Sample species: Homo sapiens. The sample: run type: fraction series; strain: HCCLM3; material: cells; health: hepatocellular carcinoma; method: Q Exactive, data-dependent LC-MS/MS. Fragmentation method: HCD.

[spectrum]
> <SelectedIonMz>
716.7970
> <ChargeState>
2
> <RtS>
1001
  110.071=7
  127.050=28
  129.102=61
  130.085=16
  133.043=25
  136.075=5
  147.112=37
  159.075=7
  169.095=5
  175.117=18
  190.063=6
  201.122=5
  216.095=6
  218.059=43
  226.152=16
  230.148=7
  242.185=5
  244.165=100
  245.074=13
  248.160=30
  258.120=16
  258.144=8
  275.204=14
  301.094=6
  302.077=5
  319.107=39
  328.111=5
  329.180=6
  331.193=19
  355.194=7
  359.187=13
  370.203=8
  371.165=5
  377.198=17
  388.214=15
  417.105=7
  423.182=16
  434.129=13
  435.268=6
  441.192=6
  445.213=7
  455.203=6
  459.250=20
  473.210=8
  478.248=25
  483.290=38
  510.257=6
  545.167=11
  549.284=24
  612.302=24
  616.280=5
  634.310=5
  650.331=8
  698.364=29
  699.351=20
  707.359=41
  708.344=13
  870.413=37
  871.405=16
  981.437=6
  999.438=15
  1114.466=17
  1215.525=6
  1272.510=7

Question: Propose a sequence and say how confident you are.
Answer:
#1 C[Carbamidomethyl]GTDEYGTATETK - very strong, 99%

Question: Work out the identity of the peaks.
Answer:
147.112 y1
248.160 y2
377.198 y3
478.248 y4
549.284 y5
650.331 y6
707.359 y7
870.413 y8
999.438 y9
1114.466 y10
1215.525 y11
218.059 b2
319.107 b3
434.129 b4
129.102 y1-H2O
130.085 y1-NH3
230.148 y2-H2O
359.187 y3-H2O
981.437 y9-H2O
301.094 b3-H2O
545.167 b5-H2O
133.043 a1
190.063 a2
136.075 imm(Y)

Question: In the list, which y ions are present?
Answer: y1, y2, y3, y4, y5, y6, y7, y8, y9, y10 and y11.

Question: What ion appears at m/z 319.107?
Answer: The peak at m/z 319.107 comes from b3, that is, the first 3 residues (CGT), charge 1+.

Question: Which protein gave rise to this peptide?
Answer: Methionine--tRNA ligase, cytoplasmic (MARS1, P56192), residues 309 to 321.